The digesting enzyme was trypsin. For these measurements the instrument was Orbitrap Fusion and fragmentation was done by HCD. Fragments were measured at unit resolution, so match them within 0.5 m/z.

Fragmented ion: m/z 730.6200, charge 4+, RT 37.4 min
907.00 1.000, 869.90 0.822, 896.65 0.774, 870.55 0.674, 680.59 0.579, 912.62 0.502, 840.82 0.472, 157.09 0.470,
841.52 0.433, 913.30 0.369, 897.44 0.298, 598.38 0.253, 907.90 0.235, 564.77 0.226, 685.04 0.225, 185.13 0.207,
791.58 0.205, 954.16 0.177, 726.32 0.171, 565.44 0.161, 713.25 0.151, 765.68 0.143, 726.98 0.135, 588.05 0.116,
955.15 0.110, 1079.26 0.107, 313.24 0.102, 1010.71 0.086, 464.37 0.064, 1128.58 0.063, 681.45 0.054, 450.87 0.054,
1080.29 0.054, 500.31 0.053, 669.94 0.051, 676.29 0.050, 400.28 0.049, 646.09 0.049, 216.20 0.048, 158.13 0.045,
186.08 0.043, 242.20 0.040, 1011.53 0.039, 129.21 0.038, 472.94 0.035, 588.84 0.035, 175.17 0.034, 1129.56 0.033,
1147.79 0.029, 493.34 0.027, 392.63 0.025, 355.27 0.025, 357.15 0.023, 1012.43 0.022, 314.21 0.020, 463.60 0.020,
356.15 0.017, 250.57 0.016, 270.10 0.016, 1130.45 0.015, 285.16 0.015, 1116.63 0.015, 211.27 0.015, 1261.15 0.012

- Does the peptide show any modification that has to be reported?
  None to report.

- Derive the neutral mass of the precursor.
  2918.451 Da. Working: subtract the proton mass 1.00728 from the m/z, then multiply by 4.

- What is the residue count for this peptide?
  The peptide has 24 residues.

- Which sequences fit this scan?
  ALQSPEHHIDPIYEDRVYQKPPMR
Probability correct: 0.99

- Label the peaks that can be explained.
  {"a2 or y1-H2O": 157.09, "y1": 175.17, "b2": 185.13, "a3": 285.16, "b3": 313.24, "b4": 400.28, "b8^2": 450.87, "y4": 500.31, "b10^2": 564.77, "y9^2": 588.05, "a6 or y14^3": 598.38, "b12^2": 669.94, "prec-H2O^4": 726.32, "y18^3": 765.68, "y12^2": 791.58, "y20^3": 840.82, "y21^3": 869.90, "y14^2": 896.65, "y22^3": 912.62, "y15^2": 954.16, "y16^2": 1010.71, "y17^2": 1079.26, "b10": 1128.58, "b10 13C": 1129.56, "y18^2": 1147.79}